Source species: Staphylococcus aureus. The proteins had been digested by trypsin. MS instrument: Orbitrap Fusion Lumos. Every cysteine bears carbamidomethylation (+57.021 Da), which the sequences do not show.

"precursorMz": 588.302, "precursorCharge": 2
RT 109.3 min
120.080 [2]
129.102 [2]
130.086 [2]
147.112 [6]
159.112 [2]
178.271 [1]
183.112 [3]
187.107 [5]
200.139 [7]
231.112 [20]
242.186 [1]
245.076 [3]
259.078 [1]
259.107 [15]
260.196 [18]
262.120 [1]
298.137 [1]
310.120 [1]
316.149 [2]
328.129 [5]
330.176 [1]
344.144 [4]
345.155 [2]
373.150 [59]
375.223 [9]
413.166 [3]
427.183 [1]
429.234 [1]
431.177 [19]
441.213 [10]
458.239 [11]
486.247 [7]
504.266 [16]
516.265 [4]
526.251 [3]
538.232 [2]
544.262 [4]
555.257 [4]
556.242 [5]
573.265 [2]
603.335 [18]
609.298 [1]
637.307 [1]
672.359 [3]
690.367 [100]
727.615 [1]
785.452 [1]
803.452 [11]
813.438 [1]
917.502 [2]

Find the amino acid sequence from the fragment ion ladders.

Precursor m/z = 588.302, charge = 2+, neutral mass = 1174.589 Da.

The y ladder begins at 19.018 (water plus a proton) and is read from the C-terminus:
y1 147.112: +128.094 = K
y2 260.196: +113.084 = L/I
y3 375.223: +115.027 = D
y4 504.266: +129.043 = E
y5 603.335: +99.069 = V
y6 690.367: +87.032 = S
y7 803.452: +113.085 = L/I
Last y -> MH+ (whole peptide): 372.14 = maybe W + W

b series, read from the N-terminus, starting from a proton (1.007):
b2 259.107: +258.100 = maybe E + E
b3 373.150: +114.043 = N
b5 573.265: +200.115 = a gap consistent with L/I + S, or T + V

These singly charged ions give only part of the sequence: <gap 258.100>NLSVEDLK. L is written for L/I.

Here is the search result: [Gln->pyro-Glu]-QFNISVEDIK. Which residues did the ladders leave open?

258.100 Da is [Gln->pyro-Glu]-QF, whose residues add up to 258.100.
The peptide's calculated mass is 1174.587 Da.

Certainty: 99%
Annotation:
| m/z | ion |
|---|---|
| 120.080 | imm(F) |
| 129.102 | y1-H2O |
| 130.086 | y1-NH3 |
| 147.112 | y1 |
| 159.112 | internal SV-CO |
| 187.107 | internal SV |
| 231.112 | a2 |
| 242.186 | y2-H2O |
| 245.076 | internal ED |
| 259.107 | b2 |
| 260.196 | y2 |
| 262.120 | internal FN |
| 298.137 | internal SVE-H2O |
| 316.149 | internal SVE |
| 344.144 | internal VED |
| 345.155 | a3 |
| 373.150 | b3 |
| 375.223 | y3 |
| 429.234 | internal ISVE |
| 431.177 | internal SVED |
| 504.266 | y4 |
| 555.257 | b5-H2O |
| 556.242 | b5-NH3 |
| 573.265 | b5 |
| 603.335 | y5 |
| 672.359 | y6-H2O |
| 690.367 | y6 |
| 803.452 | y7 |